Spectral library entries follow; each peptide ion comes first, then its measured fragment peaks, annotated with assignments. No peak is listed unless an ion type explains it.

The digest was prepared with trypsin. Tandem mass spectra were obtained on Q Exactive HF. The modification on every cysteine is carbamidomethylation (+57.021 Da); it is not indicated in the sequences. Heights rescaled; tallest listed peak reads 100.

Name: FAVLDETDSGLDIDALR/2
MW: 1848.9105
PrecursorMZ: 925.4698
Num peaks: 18
171.112 10 int. AV
175.118 52 y1
191.117 19 a2
201.122 18 int. LD-CO
219.112 100 b2
229.117 10 int. LD
318.180 93 b3
359.238 32 y3
474.264 10 y4
587.348 21 y5
702.376 5 y6
872.484 29 y8
959.514 49 y9
1074.536 53 y10
1175.586 75 y11
1304.628 25 y12
1419.655 88 y13
1532.739 28 y14
Estimated confidence: high, 90%

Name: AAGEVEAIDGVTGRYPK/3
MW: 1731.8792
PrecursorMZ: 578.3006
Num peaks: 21
143.081 43 b2
147.112 19 y1
173.128 28 int. VT-CO
187.071 34 int. GE
200.102 8 b3
201.087 17 int. EA
201.123 45 int. VT
229.118 30 int. EV
244.165 18 y2
258.109 7 int. AGE
286.138 17 int. GEV
300.154 18 int. VEA
439.246 24 y8++
496.760 28 y9++
588.820 38 y11++
653.343 41 y12++
702.878 33 y13++
721.397 16 y6
795.909 45 y15++
877.487 60 y8
992.514 100 y9
Estimated confidence: very high, 99%